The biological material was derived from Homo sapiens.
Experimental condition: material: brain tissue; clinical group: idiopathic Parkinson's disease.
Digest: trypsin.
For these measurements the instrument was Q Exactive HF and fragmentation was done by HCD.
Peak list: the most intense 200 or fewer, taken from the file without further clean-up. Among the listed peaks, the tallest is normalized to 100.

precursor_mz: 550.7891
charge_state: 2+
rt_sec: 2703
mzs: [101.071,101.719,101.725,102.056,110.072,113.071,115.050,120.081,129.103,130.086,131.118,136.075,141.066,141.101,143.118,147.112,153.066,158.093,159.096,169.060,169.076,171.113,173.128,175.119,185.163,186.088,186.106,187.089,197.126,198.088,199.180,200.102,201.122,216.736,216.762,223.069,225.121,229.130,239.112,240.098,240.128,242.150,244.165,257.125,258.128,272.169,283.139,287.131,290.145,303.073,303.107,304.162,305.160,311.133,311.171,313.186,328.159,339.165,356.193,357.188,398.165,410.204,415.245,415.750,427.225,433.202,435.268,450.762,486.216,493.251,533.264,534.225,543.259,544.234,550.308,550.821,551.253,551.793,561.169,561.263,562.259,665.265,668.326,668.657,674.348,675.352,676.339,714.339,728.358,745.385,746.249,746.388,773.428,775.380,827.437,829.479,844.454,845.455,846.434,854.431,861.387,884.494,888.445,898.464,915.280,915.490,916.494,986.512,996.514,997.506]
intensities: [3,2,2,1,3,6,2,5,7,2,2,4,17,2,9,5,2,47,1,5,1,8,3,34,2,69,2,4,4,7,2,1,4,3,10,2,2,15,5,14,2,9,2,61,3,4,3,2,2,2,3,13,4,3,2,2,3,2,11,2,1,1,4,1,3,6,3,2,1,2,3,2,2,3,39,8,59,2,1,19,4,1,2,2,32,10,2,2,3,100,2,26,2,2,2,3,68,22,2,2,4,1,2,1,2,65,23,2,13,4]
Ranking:
- NAAVALQEER, 0.99
Mods: none
Explained intensity: 68%
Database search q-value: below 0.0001
Protein: Isobutyryl-CoA dehydrogenase, mitochondrial (ACAD8, Q9UKU7)
Residues: 335-344
Organism: Homo sapiens
Neutral mass: 1099.564 Da
Order not shown by the fragments: N1-A2
Annotation: {"101.071": "imm(Q)", "102.056": "imm(E)", "143.118": "internal AV-CO", "158.093": "a2", "159.096": "a2 M+1", "169.060": "b2-NH3", "171.113": "internal AV", "175.119": "y1", "186.088": "b2", "187.089": "b2 M+1", "229.130": "a3", "239.112": "b3-H2O", "240.098": "b3-NH3", "242.150": "internal LQ", "257.125": "b3", "258.128": "b3 M+1", "304.162": "y2", "313.186": "internal ALQ", "339.165": "b4-NH3", "356.193": "b4", "410.204": "b5-NH3", "433.202": "y3", "544.234": "y4-NH3", "561.263": "y4", "674.348": "y5", "675.352": "y5 M+1", "728.358": "y6-NH3", "745.385": "y6", "746.388": "y6 M+1", "844.454": "y7", "845.455": "y7 M+1", "898.464": "y8-NH3", "915.490": "y8", "916.494": "y8 M+1"}